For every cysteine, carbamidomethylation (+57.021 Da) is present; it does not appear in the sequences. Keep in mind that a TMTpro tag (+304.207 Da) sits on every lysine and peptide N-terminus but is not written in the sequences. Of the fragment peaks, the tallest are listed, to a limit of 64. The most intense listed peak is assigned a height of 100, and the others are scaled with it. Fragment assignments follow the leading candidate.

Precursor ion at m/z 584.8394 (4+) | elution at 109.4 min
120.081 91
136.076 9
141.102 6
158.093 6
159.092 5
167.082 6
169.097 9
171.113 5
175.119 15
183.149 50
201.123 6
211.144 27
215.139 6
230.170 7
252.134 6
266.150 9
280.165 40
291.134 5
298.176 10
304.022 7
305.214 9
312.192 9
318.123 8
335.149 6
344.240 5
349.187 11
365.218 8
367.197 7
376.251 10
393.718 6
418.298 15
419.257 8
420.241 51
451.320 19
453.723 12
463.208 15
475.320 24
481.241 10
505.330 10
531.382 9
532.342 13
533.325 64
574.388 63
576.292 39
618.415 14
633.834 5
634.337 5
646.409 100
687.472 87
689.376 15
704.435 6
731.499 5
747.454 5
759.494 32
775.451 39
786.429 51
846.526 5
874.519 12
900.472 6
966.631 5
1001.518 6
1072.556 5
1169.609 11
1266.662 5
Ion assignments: 175.119 is y(1) +R; 335.149 is y(2) +C; 463.208 is y(3) +Q; 576.292 is y(4) +L; 689.376 is y(5) +L; 786.429 is y(6) +P; 393.718 is y(6)++; 900.472 is y(7) +N; 1001.518 is y(8) +T; 1072.556 is y(9) +A; 1169.609 is y(10) +P; 1266.662 is y(11) +P; 633.834 is y(11)++; 420.241 is b(1) +D; 533.325 is b(2) +L; 646.409 is b(3) +L; 759.494 is b(4) +L; 158.093 is y(1)-NH3; 318.123 is y(2)-NH3; 505.330 is a(2); 618.415 is a(3); 731.499 is a(4); 266.150 is int(PPA); 312.192 is int(PIT); 367.197 is int(TPPA); 481.241 is int(PPATN); 305.214 is cleaved tag; 634.337 is y(11)++ isotope
Proposed sequence: DLLLPITPPATNPLLQCR
Confidence in the match: 0.99
Mods: only the fixed ones; Theoretical neutral mass: 2335.3258 Da; Mass error: +1.1 ppm; Explained intensity: 44%; Bond coverage: 15 of 17; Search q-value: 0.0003; Protein match: RCG20363, isoform CRA_a (Mtarc1, A6JGP5); Residues: 136-153; Protein's organism: Rattus norvegicus; Measured neutral mass: 2335.328 Da

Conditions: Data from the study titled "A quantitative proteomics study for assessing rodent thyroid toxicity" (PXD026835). Sample from Rattus norvegicus. Proteolysis was carried out with trypsin. Instrument = Q Exactive HF; fragmentation = HCD.